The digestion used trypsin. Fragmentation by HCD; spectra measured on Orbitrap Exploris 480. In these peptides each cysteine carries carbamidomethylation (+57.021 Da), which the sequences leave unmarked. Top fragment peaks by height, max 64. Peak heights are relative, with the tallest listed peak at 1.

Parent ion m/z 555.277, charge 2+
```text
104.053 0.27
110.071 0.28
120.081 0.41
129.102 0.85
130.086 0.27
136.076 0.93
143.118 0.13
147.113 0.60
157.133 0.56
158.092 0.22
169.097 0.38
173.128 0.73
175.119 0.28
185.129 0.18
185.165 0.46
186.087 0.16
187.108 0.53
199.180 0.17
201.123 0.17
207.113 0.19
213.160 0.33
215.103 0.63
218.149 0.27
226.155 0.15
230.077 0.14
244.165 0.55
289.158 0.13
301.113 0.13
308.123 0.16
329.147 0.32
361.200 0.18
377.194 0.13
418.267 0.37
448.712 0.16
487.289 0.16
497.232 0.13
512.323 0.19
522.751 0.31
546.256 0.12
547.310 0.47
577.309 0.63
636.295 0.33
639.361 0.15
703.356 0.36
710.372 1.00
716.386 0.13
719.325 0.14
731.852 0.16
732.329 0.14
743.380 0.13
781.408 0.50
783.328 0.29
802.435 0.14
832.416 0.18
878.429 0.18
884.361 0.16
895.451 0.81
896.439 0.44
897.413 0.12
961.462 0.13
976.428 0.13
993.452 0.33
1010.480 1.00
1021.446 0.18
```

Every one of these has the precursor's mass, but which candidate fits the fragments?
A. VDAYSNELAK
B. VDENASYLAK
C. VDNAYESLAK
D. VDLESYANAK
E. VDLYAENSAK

Answer: C, VDNAYESLAK.

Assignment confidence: very high
Fragment matches: 129.10 = y1-H2O | 130.09 = y1-NH3 | 136.08 = imm. Y | 147.11 = y1 | 157.13 = int(LA-CO) | 158.09 = int(NA-CO) | 185.13 = int(LA) | 186.09 = int(NA) | 187.11 = a2 | 201.12 = y2-NH3 | 215.10 = b2 | 218.15 = y2 | 230.08 = int(DN) | 301.11 = int(DNA) | 329.15 = b3 | 418.27 = y4 | 497.23 = y9-NH3^2 | 547.31 = y5 | 710.37 = y6 | 781.41 = y7 | 878.43 = y8-NH3 | 895.45 = y8 | 993.45 = y9-NH3 | 1010.48 = y9